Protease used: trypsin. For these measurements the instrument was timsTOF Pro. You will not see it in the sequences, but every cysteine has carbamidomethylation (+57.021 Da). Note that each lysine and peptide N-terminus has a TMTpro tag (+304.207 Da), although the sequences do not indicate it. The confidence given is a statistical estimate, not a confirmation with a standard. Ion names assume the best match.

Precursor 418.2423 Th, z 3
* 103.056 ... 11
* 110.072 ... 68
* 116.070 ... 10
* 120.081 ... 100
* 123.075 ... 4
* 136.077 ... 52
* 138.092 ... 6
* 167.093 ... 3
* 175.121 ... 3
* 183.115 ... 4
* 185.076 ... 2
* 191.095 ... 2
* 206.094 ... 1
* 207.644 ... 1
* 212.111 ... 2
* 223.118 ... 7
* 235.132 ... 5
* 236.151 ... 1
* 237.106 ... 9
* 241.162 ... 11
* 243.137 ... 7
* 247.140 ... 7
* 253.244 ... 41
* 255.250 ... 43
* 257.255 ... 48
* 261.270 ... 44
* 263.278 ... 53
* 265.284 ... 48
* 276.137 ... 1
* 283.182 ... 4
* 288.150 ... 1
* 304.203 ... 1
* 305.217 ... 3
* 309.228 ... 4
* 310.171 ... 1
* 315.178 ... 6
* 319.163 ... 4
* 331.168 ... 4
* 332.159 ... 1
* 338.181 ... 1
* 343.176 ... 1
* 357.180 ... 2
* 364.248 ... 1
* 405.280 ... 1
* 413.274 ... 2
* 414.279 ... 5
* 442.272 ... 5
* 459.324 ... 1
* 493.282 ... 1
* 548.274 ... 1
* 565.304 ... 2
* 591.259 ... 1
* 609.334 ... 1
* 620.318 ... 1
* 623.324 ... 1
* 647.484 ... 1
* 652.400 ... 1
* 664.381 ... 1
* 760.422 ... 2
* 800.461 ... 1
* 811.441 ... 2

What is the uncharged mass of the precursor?
1251.705 Da, i.e. (m/z − 1.00728) × 3.

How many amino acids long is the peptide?
Number of residues: 7.

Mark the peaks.
110.072 imm. H; 120.081 imm. F; 136.077 imm. Y; 175.121 y1; 338.181 y2; 414.279 a1; 442.272 b1; 548.274 y4-NH3; 565.304 y4; 664.381 y5; 811.441 y6

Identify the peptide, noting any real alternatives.
HFVNLYR
Confidence in the match: strong, 90%

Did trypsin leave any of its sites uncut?
No, none.